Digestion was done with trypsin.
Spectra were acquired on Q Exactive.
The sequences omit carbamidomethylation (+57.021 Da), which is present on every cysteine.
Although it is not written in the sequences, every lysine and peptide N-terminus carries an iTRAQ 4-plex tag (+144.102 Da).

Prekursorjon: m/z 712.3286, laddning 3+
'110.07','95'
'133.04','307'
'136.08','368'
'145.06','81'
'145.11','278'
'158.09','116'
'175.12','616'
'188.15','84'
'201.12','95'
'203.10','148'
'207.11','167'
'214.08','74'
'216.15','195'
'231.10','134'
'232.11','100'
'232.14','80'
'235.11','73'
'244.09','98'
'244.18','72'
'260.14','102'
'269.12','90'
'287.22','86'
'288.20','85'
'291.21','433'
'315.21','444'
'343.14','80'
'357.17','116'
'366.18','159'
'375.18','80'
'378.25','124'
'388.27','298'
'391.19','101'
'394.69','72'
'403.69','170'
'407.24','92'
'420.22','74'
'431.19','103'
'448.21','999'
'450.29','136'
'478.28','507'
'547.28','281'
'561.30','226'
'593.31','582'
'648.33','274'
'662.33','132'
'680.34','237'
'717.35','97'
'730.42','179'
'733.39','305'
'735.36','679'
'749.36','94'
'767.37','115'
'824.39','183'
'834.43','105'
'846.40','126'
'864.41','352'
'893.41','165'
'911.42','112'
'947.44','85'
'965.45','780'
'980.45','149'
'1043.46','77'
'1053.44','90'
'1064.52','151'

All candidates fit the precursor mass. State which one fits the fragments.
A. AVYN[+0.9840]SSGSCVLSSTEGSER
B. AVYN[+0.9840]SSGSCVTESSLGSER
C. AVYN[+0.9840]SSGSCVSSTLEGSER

B

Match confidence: firm
Explained peaks:
175.12 y1
391.19 y3
448.21 y4
561.30 y5
648.33 y6
735.36 y7
864.41 y8
965.45 y9
1064.52 y10
216.15 b1
315.21 b2
478.28 b3
593.31 b4
680.34 b5
767.37 b6
824.39 b7
911.42 b8
158.09 y1-NH3
431.19 y4-NH3
717.35 y7-H2O
846.40 y8-H2O
947.44 y9-H2O
662.33 b5-H2O
749.36 b6-H2O
893.41 b8-H2O
1053.44 b9-H2O
188.15 a1
287.22 a2
450.29 a3
145.06 internal-SG
201.12 internal-VT
203.10 internal-TE-CO
231.10 internal-TE
133.04 imm(C(cam))
136.08 imm(Y)
145.11 whole tag